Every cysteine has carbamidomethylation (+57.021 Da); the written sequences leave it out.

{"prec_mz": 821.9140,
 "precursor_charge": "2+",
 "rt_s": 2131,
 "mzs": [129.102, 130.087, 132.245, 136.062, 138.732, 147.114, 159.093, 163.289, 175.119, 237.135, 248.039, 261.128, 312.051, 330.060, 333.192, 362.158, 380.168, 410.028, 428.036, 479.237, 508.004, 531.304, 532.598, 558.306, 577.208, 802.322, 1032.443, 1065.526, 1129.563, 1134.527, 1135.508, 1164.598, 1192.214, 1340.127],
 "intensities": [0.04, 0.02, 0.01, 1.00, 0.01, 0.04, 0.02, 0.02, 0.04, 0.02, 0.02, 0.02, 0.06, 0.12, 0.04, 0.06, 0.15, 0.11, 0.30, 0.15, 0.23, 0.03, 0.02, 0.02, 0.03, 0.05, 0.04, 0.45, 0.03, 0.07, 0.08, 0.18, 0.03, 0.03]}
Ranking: {"NQHVVPHNGEWAVR": 0.90}
Modifications: none
Chemical formula: C72H107N25O20
Theoretical neutral mass: 1641.8124 Da
Cleavages seen: 5 of 13
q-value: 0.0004
Residues whose order the peaks leave open: N1-H3, P6-E10, W11-V13
What each peak is: Imm-W at 159.093 | y1+ at 175.119 | b3-H2O+ at 362.158 | b3+ at 380.168 | b4+ at 479.237 | y4+ at 531.304 | y9+ at 1065.526 | y10+ at 1164.598

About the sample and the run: Cleaved with trypsin.